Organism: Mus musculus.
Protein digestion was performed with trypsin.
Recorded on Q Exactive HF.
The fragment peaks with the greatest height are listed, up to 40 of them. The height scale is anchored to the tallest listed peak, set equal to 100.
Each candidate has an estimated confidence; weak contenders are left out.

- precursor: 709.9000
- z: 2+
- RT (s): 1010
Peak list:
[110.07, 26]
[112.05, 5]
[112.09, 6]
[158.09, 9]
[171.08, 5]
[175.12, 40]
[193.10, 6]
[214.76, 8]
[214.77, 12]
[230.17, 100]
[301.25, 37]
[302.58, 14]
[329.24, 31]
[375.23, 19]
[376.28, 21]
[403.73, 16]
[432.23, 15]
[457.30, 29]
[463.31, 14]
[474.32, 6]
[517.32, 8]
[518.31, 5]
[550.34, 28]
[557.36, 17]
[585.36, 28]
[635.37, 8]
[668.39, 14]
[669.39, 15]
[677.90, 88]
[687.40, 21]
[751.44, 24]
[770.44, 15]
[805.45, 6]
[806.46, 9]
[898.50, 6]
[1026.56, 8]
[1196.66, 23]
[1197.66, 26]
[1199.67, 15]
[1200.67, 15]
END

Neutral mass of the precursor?
1417.785 Da = 2 × (m/z − 1.00728).

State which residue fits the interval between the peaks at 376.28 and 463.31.
Gap: 87.03 | Match: serine (S) | Residue mass: 87.03

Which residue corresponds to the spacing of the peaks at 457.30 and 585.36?
The gap equals 128.06 and corresponds to glutamine (Q), which has a residue mass of 128.06.

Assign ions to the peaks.
y1 +K[TMT6plex] at 376.28, y2 +S at 463.31, y3 +S at 550.34, y4 +H at 687.40, b1 +[TMT6plex]-V at 329.24, b2 +Q at 457.30, b3 +Q at 585.36, y4-H2O at 669.39, y5-CH4SO at 770.44, y6-CH4SO at 898.50, y7-CH4SO at 1026.56, b4-CH4SO at 668.39, b5-CH4SO at 805.45, a1 at 301.25, a3 at 557.36, parent-CH4SO^2 at 677.90, imm H at 110.07, whole tag at 230.17

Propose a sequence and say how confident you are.
[TMT6plex]-VQQM[Oxidation]HSSK[TMT6plex]
How sure: 99%

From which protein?
UBX domain-containing protein 4 (Ubxn4, Q8VCH8), residues 109 to 116.